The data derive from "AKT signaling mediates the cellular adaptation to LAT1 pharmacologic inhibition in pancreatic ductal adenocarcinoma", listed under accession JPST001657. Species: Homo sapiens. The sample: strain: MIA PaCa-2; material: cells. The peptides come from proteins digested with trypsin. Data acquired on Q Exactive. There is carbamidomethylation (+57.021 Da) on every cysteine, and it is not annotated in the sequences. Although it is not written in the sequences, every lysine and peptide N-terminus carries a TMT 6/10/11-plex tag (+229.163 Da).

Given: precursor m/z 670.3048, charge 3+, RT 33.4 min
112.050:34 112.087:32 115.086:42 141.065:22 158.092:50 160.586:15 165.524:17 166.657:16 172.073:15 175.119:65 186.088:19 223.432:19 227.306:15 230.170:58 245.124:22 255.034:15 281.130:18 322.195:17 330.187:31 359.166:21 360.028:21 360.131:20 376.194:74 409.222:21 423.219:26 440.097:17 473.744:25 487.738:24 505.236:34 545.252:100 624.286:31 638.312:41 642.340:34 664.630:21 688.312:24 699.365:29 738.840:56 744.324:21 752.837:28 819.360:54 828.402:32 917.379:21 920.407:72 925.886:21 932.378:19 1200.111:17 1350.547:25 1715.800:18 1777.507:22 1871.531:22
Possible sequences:
  EGSRGEEDTGQEEGGSR, 0.99
Modifications: only the fixed ones
Precursor error: -0.3 ppm
Explained intensity: 61%
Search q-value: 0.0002
Protein: E3 ubiquitin-protein ligase HUWE1 (HUWE1, Q7Z6Z7)
Position in protein: 1296-1312
Species: Homo sapiens
Precursor neutral mass: 2007.893 Da
Assignments: Imm-R-NH3 (112.087), y1-NH3 (158.092), y1 (175.119), GQ internal (186.088), tag ion (230.170), y2-NH3 (245.124), b4 2+ (330.187), y4-NH3 (359.166), y4 (376.194), b6 2+ (423.219), b7 2+ (487.738), y5 (505.236), b8 2+ (545.252), b10 2+ (624.286), b4-NH3 (642.340), precursor-NH3 3+ (664.630), b11 2+ (688.312), b5-NH3 (699.365), y7-H2O (744.324), b12 2+ (752.837), y8 (819.360), b6-NH3 (828.402), y9 (920.407), y13 (1350.547)